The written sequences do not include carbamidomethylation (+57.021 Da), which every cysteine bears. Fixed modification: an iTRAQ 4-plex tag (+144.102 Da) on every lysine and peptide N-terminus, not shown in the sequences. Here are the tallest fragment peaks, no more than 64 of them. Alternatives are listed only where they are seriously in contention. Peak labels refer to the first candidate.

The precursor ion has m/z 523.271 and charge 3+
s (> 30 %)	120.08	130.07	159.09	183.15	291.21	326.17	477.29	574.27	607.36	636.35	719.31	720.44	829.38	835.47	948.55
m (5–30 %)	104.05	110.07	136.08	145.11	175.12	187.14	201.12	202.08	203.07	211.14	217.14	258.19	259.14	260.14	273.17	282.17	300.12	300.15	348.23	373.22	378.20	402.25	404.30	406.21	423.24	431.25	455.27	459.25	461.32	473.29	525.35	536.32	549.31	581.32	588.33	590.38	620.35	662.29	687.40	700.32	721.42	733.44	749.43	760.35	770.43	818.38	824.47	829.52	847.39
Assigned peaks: 291.21 is y1; 477.29 is y2; 590.38 is y3; 721.42 is y4; 273.17 is b2; 459.25 is b3; 574.27 is b4; 760.35 is b5; 847.39 is b6; 829.38 is b6-H2O; 431.25 is a3; 104.05 is immonium M; 159.09 is immonium W; 145.11 is tag ion
Best match: GAWDWSMLWK
Assignment confidence: 0.99
Elemental formula: C70[13C]6H106N16[15N]2O16S
Calculated mass: 1566.7897 Da
Bonds covered: 8 of 9
Source protein: N-acetylgalactosaminyltransferase 7 (Galnt7, Q80VA0)
Residues: 354-363
Neutral mass: 1566.791 Da
Order taken from the database: G1-A2

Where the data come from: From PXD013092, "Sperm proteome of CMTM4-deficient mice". The sample was taken from Mus musculus. Experimental condition: material: sperm; itraq mix: Cmtm4 knockout and wild type. Proteins were subjected to digestion with trypsin. What were the spectra measured on? Q Exactive.